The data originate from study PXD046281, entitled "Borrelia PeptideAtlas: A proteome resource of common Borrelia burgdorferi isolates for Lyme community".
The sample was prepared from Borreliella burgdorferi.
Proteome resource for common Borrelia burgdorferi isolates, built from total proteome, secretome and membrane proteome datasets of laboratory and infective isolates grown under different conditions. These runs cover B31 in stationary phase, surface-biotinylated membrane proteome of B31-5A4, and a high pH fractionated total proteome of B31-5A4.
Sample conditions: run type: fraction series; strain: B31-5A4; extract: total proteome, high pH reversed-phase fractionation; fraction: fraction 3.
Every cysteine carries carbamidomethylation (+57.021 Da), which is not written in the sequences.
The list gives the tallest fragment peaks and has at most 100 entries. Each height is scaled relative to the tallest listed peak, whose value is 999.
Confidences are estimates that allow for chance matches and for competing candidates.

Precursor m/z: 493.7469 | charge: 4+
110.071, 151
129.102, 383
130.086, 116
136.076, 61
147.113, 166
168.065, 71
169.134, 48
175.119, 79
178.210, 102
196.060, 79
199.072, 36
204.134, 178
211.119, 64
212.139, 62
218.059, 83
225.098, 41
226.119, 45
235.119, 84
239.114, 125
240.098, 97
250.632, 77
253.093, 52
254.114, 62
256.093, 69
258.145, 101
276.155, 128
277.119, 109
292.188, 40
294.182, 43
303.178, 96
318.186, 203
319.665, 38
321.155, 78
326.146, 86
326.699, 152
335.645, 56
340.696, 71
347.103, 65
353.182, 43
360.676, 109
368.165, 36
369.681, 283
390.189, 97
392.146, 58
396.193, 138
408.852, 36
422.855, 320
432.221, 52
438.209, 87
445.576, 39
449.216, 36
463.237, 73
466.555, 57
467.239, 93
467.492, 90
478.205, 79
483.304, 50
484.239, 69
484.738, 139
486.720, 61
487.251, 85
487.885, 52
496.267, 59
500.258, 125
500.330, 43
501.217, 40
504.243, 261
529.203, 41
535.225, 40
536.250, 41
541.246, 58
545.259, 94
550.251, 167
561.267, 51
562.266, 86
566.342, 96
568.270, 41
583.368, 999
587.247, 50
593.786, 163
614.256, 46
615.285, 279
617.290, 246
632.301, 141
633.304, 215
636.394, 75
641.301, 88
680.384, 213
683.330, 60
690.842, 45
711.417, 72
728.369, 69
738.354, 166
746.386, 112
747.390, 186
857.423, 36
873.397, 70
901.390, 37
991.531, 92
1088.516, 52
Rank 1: (+42.01)-VRGVAM(+15.99)NPVDHPHGGGEGK
Probability correct: 90%
Not ruled out: none close
Elemental formula: C82H130N28O27S | Calculated monoisotopic mass: 1970.9381 Da | Cleavages seen: 8 of 18 | Neutral mass: 1970.958 Da | Order not fixed by the main ion series: V1-N7, V9-D10, G14-E17
Peak identities: 147.113 y_1+, 204.134 y_2+, 504.243 y_6+, 641.301 y_7+, 321.155 y_7++, 738.354 y_8+, 369.681 y_8++, 438.209 y_9++, 545.259 y_11++, 593.786 y_12++, 396.193 y_12+++, 129.102 y_1-H2O+, 130.086 y_1-NH3+, 360.676 y_8-H2O++, 486.720 y_10-H2O++, 536.250 y_11-H2O++, 449.216 internal PVDH, 535.225 internal PHGGGE, 683.330 internal PVDHPH, 110.071 H immonium